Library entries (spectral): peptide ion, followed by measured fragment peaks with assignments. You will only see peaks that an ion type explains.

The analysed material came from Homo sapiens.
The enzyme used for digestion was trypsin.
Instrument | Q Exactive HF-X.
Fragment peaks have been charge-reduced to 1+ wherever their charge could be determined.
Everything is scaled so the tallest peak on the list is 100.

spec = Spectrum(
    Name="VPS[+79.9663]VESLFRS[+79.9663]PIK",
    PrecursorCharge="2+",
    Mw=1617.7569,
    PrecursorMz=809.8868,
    mz_array=[266.150, 357.249, 364.126, 365.217, 426.271, 524.251, 579.335, 592.236, 680.346, 711.362, 729.440, 827.419, 842.527, 929.559, 940.497, 997.550, 1009.517, 1027.533, 1058.602, 1156.571, 1157.666, 1164.548, 1255.654, 1324.667, 1374.683],
    intensity_array=[34.48, 22.53, 4.56, 8.25, 4.43, 3.11, 6.79, 4.27, 4.02, 27.04, 12.13, 9.65, 3.96, 21.33, 3.03, 6.38, 3.29, 20.70, 22.32, 4.57, 14.40, 3.32, 14.34, 100.00, 10.87],
    label=["b3-H3PO4+", "y3+", "b3+", "b4-H3PO4+", "y4-H3PO4+", "y4+", "y10-H3PO4++", "b5+", "y5+", "y12-H3PO4++", "y6-H3PO4+", "y6+", "y7-H3PO4+", "y8-H3PO4+", "y7+", "b9-H3PO4+", "y8-H2O+", "y8+", "y9-H3PO4+", "y9+", "y10-H3PO4+", "b10-H3PO4+", "y10+", "y11-H3PO4+", "b12-H3PO4+"]
)
Confidence: 99%

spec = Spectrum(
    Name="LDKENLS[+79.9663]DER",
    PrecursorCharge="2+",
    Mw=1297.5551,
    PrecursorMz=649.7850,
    mz_array=[201.124, 217.082, 229.118, 244.130, 245.076, 286.149, 287.135, 304.162, 339.203, 355.161, 357.213, 373.173, 419.188, 468.247, 486.256, 488.209, 535.735, 586.189, 600.304, 713.383, 715.337, 813.312, 844.380, 897.434, 924.348, 942.359, 972.475, 1070.455, 1087.503, 1185.477],
    intensity_array=[5.87, 3.00, 6.52, 15.53, 2.51, 3.52, 2.45, 100.00, 9.97, 3.59, 6.62, 3.17, 5.23, 13.11, 19.93, 14.14, 17.69, 6.15, 10.48, 3.49, 74.81, 5.42, 90.93, 22.71, 4.92, 6.07, 91.18, 7.62, 55.11, 10.74],
    label=["a2+", "internal DE-CO", "b2+", "internal DK", "internal DE", "y2-H2O+", "y2-NH3+", "y2+", "b3-H2O+", "internal DKE-H2O", "b3+", "internal DKE", "y3+", "b4-H2O+", "b4+", "y4-H3PO4+", "y8++", "y4+", "b5+", "b6+", "y6-H3PO4+", "y6+", "y7-H3PO4+", "b8-H3PO4+", "y7-H2O+", "y7+", "y8-H3PO4+", "y8+", "y9-H3PO4+", "y9+"]
)
Confidence: 99%

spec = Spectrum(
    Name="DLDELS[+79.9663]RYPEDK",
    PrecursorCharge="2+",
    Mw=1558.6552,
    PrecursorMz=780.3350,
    mz_array=[201.123, 229.119, 262.140, 342.130, 344.145, 473.189, 488.236, 651.305, 807.400, 811.397, 876.425, 974.455, 989.504, 1072.440, 1087.474, 1118.550, 1200.553, 1216.543, 1233.573, 1298.551, 1315.579, 1346.661, 1444.647],
    intensity_array=[89.36, 31.75, 78.90, 10.03, 32.25, 11.69, 55.70, 11.20, 16.55, 20.79, 25.00, 48.62, 62.27, 13.55, 17.35, 100.00, 86.66, 9.26, 56.83, 10.22, 77.27, 47.78, 52.76],
    label=["a2+", "b2+", "y2+", "internal PED", "b3+", "b4+", "y4+", "y5+", "y6+", "b7-H3PO4+", "y7-H3PO4+", "b8-H3PO4+", "y8-H3PO4+", "b8+", "y8+", "y9-H3PO4+", "b10-H3PO4+", "y9+", "y10-H3PO4+", "b10+", "b11-H3PO4+", "y11-H3PO4+", "y11+"]
)
Confidence: 99%